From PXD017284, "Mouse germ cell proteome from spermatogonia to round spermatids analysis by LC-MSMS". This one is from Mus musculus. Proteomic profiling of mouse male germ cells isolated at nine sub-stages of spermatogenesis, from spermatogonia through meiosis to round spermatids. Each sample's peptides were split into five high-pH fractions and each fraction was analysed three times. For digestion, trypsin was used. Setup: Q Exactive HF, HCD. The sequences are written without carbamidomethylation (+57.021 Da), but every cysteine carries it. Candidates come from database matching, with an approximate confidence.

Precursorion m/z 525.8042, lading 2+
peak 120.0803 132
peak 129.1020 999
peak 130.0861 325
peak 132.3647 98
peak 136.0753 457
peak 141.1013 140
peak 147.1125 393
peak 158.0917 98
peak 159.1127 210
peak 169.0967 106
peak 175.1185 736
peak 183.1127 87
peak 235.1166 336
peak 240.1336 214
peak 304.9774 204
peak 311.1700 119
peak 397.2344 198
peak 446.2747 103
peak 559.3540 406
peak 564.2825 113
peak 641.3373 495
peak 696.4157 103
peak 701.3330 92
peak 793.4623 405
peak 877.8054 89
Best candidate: KEPHISALR (prob. 0.99)
Mass error: -4.1 ppm | Matched intensity: 34% | Bond coverage: 5 of 8 | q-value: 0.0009 | Protein match: Prolyl 3-hydroxylase OGFOD1 (Ogfod1, Q3U0K8) | Residues: 108-116 | Taxon: Mus musculus
Fragment assignments: y1 at 175.1185, y4 at 446.2747, y5 at 559.3540, y6 at 696.4157, y7 at 793.4623, y7^2 at 397.2344, y1-17 at 158.0917, b2-18 at 240.1336